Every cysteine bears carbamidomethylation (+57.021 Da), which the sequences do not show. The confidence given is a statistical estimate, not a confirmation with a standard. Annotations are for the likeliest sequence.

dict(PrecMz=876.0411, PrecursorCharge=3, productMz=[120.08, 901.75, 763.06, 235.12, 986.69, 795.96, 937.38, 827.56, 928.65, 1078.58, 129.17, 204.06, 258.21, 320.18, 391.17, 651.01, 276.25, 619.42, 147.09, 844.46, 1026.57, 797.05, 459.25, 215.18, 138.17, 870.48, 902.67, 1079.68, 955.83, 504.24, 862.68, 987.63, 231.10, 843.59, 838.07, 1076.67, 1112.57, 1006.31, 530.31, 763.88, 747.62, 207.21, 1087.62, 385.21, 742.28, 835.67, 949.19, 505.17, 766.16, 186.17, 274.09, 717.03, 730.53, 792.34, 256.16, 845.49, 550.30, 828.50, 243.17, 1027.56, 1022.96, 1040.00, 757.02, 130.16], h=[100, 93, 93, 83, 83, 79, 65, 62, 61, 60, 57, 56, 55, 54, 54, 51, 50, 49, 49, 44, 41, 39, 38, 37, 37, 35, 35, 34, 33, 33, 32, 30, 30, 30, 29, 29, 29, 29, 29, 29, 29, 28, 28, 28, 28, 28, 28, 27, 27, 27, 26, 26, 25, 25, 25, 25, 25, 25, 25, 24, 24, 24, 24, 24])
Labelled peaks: 147.09 -> y1 | 276.25 -> y2 | 391.17 -> y3 | 504.24 -> y4 | 986.69 -> y8 | 1040.00 -> y20^2 | 243.17 -> b2 | 619.42 -> b6 | 747.62 -> b8 | 129.17 -> y1-H2O | 1112.57 -> y10-H3PO4 | 949.19 -> b20-H3PO4^2 | 215.18 -> a2 | 530.31 -> b5-H2O or b12-H2O^2 | 843.59 -> precursor-H3PO4^3 | 870.48 -> precursor-H2O^3 | 987.63 -> y8 13C
Match: ELPHAAGAGDASDHSGS(ph)PEQQLDEK (strong); else ELPHAAGAGDASDHS(ph)GSPEQQLDEK (very weak)
Localization is not certain.
Molecular formula: C104H161N32O46P | Monoisotopic mass: 2625.0980 Da | Error: +1.3 ppm | Explained intensity: 26% | Species: Homo sapiens | Observed mass: 2625.101 Da

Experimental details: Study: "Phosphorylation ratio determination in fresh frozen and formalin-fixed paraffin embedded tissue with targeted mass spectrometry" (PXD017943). Sample species: Homo sapiens. Sample details: material: fresh frozen brain tissue; clinical group: normal brain. Spectra were acquired on Orbitrap Fusion Lumos. Expect fragment mass errors of up to 0.5 m/z.